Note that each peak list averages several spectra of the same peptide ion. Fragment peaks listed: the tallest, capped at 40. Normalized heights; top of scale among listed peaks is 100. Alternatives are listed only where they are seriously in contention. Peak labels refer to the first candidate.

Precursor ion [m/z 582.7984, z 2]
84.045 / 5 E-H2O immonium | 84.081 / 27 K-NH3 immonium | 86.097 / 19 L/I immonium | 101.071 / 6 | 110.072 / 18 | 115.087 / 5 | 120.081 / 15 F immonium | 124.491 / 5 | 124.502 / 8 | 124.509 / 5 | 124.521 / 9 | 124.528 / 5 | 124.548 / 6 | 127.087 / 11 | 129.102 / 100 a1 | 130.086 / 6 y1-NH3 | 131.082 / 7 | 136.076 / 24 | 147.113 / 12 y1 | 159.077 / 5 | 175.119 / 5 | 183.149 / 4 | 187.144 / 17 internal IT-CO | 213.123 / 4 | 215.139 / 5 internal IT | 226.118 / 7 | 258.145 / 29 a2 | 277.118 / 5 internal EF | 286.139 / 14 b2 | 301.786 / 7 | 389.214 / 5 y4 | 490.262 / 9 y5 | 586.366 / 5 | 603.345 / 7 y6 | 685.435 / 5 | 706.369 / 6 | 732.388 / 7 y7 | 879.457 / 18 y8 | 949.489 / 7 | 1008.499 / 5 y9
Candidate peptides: {"(+57.02)-VEFEITNGAK": "probable, 85%", "VE(+57.02)FEITNGAK": "outside chance, 10%"}
The peaks do not settle the modification site.
PTMs: carbamidomethylation on the N-terminus
Molecular formula: C51H81N13O18
Matched intensity: 65%
Bond coverage: 7 of 9
Source protein: Cold shock-like protein CspE (cspE, P0A972)
Species: Escherichia coli
Order not shown by the fragments: N7-A9

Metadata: Material from Escherichia coli was analysed. Acquired with HCD fragmentation.